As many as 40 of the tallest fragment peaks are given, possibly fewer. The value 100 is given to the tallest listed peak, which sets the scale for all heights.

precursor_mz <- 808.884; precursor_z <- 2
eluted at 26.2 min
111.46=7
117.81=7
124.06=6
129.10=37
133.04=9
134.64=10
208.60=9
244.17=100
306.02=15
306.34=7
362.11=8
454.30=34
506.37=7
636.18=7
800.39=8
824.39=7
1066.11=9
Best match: NSC(cam)AADDKATEPLPK, probability 0.60 / something else, probability 0.40
Labelled peaks: y1-H2O = 129.10 | imm. C(cam) = 133.04 | y2 = 244.17 | b3 = 362.11 | y4 = 454.30

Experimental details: The sample is from Homo sapiens. Conditions of this sample: run type: fraction series; material: kidney cortex biopsy, pooled; fraction: gel slice 05. Peptides were produced with trypsin as the protease. Acquisition was done on Q Exactive HF.